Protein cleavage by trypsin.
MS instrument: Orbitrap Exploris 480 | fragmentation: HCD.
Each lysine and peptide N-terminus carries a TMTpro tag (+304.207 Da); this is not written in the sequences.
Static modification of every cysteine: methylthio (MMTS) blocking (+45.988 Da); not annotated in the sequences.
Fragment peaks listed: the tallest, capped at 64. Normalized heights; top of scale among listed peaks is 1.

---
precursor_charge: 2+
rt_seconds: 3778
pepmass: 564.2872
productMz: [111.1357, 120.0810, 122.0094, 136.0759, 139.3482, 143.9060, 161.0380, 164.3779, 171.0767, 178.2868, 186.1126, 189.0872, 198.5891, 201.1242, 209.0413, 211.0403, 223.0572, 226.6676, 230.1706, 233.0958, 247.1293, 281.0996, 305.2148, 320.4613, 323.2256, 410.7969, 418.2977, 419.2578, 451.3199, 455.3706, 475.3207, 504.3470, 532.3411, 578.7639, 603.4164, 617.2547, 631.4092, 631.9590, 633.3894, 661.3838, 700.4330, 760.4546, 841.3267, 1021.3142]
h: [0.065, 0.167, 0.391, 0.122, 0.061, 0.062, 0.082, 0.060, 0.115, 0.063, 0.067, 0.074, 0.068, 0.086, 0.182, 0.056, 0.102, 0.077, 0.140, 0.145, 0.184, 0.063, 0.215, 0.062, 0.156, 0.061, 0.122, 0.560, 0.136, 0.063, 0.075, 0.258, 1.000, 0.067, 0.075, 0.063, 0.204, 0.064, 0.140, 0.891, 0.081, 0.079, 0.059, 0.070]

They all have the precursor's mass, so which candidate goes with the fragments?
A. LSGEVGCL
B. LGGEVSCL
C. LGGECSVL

B fits best. The matched b and y ions number 2 for A, 6 for B and 4 for C.

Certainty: near certain
Fragment ions: 281.0996 [y2]; 305.2148 [cleaved tag]; 418.2977 [b1]; 475.3207 [b2]; 504.3470 [a3]; 532.3411 [b3]; 633.3894 [a4]; 661.3838 [b4]; 760.4546 [b5]